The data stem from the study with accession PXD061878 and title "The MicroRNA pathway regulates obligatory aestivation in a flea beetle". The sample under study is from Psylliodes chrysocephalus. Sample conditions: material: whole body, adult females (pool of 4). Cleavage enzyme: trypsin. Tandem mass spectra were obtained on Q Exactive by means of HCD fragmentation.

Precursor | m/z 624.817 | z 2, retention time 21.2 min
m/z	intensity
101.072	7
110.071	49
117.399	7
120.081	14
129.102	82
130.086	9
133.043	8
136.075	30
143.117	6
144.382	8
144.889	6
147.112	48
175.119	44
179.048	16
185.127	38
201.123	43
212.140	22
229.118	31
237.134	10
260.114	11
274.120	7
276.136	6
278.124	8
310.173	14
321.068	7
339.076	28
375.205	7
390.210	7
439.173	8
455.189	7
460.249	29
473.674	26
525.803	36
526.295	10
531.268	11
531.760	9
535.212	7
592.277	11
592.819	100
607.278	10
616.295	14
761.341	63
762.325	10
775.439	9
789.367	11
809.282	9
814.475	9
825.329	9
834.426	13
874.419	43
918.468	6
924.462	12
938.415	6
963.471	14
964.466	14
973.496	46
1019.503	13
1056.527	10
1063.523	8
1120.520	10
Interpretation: KM(+15.99)VLGEDIGDR
Certainty: 0.99
Not ruled out: none found
Modifications: oxidation on M2; Elemental formula: C51H89N15O19S; Calculated monoisotopic mass: 1247.6180 Da; Share of listed intensity explained: 35%; Bond coverage: 6 of 10; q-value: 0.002; Protein: Uncharacterized protein (PSYICH_LOCUS1980, A0A9P0G516); Organism: Psylliodes chrysocephalus; Measured neutral mass: 1247.619 Da; Order not shown by the fragments: G5-D7, I8-D10
Explained peaks:
101.072	7	n/a
110.071	49	n/a
117.399	7	n/a
120.081	14	n/a
129.102	82	n/a
130.086	9	n/a
133.043	8	n/a
136.075	30	n/a
143.117	6	n/a
144.382	8	n/a
144.889	6	n/a
147.112	48	n/a
175.119	44	y1
179.048	16	n/a
185.127	38	n/a
201.123	43	n/a
212.140	22	b2-CH4SO
229.118	31	n/a
237.134	10	n/a
260.114	11	n/a
274.120	7	n/a
276.136	6	b2
278.124	8	n/a
310.173	14	n/a
321.068	7	n/a
339.076	28	n/a
375.205	7	b3
390.210	7	n/a
439.173	8	n/a
455.189	7	n/a
460.249	29	y4
473.674	26	n/a
525.803	36	n/a
526.295	10	n/a
531.268	11	n/a
531.760	9	n/a
535.212	7	n/a
592.277	11	n/a
592.819	100	p-CH4SO++
607.278	10	n/a
616.295	14	p-NH3++
761.341	63	y7
762.325	10	n/a
775.439	9	n/a
789.367	11	b7
809.282	9	n/a
814.475	9	n/a
825.329	9	n/a
834.426	13	n/a
874.419	43	y8
918.468	6	n/a
924.462	12	n/a
938.415	6	n/a
963.471	14	n/a
964.466	14	n/a
973.496	46	y9
1019.503	13	n/a
1056.527	10	y10-CH4SO
1063.523	8	n/a
1120.520	10	y10